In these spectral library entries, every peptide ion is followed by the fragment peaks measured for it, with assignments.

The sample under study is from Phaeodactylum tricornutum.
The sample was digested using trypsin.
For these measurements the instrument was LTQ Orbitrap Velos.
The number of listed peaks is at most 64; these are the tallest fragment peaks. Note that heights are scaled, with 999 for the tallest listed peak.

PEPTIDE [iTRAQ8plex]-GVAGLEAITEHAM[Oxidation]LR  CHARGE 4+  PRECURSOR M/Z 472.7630
102.055[101] Imm-E
143.118[311] int(VA-CO)
153.108[102]
157.133[97] int(AI-CO)
171.113[166] int(VA)
175.119[73] y1
185.128[49] int(AI)
201.087[128] int(EA)
215.138[59] int(IT)
242.149[71] int(AGL)
243.134[105] int(LE)
266.671[160]
295.184[74]
300.154[118] int(GLE)
305.209[43]
314.170[93] int(LEA)
322.170[110] y5++
362.231[999] b1
371.192[120] int(AGLE)
377.686[42] y6-H2O++
386.692[70] y6++
397.209[49]
404.279[53]
405.218[64] y7-CH4SO++
433.304[308] a2
435.239[59] y3
437.215[451] y7++
442.273[74] y4-CH4SO
451.318[78]
460.295[48]
461.299[999] b2
461.760[59] y8-CH4SO++
467.310[72]
493.758[390] y8++
497.278[90] y9-CH4SO++
506.275[165] y4
520.272[56] y9-H2O++
529.276[696] y9++
532.337[279] b3
552.792[84]
561.799[88] y10-CH4SO++
579.335[108] y5-CH4SO
584.792[284] y10-H2O++
588.355[52]
589.357[887] b4
593.797[881] y10++
643.334[211] y5
646.852[70] y12-CH4SO++
647.345[48]
650.340[134] y11++
669.838[41] y12-H2O++
678.849[384] y12++
682.375[42]
702.440[131] b5
708.380[74] y6-CH4SO
714.368[188] y13++
772.377[194] y6
809.427[216] y7-CH4SO
831.486[56] b6
873.424[461] y7
922.494[59]
986.504[92] y8
1057.546[56] y9
1186.579[48] y10
Match confidence: 0.99

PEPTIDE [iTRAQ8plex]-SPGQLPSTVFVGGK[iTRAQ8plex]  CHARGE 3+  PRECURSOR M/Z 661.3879
139.087[41]
143.101[37]
145.103[38]
145.106[38]
147.109[38]
157.097[38] int(VG)
161.111[44]
175.119[37]
201.184[95]
203.183[41]
219.149[117] int(VF-CO)
219.194[169]
221.194[71]
223.200[45]
247.145[68] int(VF)
250.119[208]
262.086[37]
268.129[255] int(PST-H2O)
283.140[58] int(PGQ)
286.137[40] int(PST)
305.210[107] cleaved tag
337.691[64]
357.213[40]
367.198[54]
374.231[69]
385.207[47] int(PSTV)
392.242[322] b1
394.232[187]
440.280[43]
442.760[124]
451.313[151] y1
458.292[50]
476.300[123]
492.294[43]
493.298[98]
494.311[384]
508.337[239] y2
518.789[91]
527.794[116]
530.322[38]
564.358[52]
565.359[999] y3
577.329[106]
607.340[82]
625.352[282]
643.363[422]
645.333[41]
663.351[37]
664.426[381] y4
674.375[479] b4
759.468[52] a5
786.456[50]
787.458[978] b5
811.495[373] y5
875.583[45]
910.564[56] y6
916.422[46]
971.546[43] b7
1015.479[50]
1054.579[209] b8-H2O
1072.590[103] b8
1171.657[132] b9
1195.700[86] y9
1318.724[38] b10
Match confidence: 0.99